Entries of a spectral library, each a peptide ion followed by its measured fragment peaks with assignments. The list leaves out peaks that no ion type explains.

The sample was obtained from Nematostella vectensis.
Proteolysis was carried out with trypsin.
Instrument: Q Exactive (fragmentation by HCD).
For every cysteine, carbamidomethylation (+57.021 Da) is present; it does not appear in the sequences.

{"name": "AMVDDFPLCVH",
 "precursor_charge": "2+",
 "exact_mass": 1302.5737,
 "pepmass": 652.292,
 "mass": [203.085, 175.090, 625.313, 120.081, 156.077, 772.380, 371.174, 415.175, 330.129, 1002.429, 470.243, 255.146, 187.107, 110.071, 1101.493, 215.103, 887.404, 104.053, 203.121, 245.128, 231.116, 378.128, 211.144, 528.258, 183.149],
 "intensity": [100, 96, 63, 33, 31, 29, 28, 27, 27, 26, 21, 18, 17, 17, 14, 13, 12, 11, 8, 8, 6, 4, 4, 4, 3],
 "ion": ["b2", "a2", "y5", "immonium F", "y1", "y6", "int PLC", "y3", "int VDD", "y8", "int PLCV", "y2", "int VD-CO", "immonium H", "y9", "int VD", "y7", "immonium M", "int MV-CO", "int FP", "int MV", "int DDF", "int PL", "y4", "int PL-CO"]}
Assignment confidence: 99%

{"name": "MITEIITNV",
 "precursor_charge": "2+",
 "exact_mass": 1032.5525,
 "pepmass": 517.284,
 "mass": [86.097, 72.081, 217.137, 215.103, 344.181, 475.221, 104.053, 118.087, 232.129, 74.061, 216.098, 588.309, 245.132, 87.056, 231.097, 84.045, 333.177, 457.267, 570.298, 457.207, 215.138, 316.149, 102.055, 328.169, 346.180, 243.133, 326.172, 214.118],
 "intensity": [100, 93, 76, 44, 33, 32, 30, 29, 28, 27, 27, 25, 24, 23, 20, 17, 13, 13, 12, 11, 10, 9, 8, 7, 6, 6, 5, 3],
 "ion": ["immonium L/I", "immonium V", "a2", "y2-NH3", "int ITE", "b4", "immonium M", "y1", "y2", "immonium T", "int TN", "b5", "b2", "immonium N", "int TE", "immonium E-H2O", "y3", "int ITEI", "b5-H2O", "b4-H2O", "int IT", "y3-NH3", "immonium E", "b3-H2O", "b3", "int EI", "int ITE-H2O", "y2-H2O"]}
Assignment confidence: 99%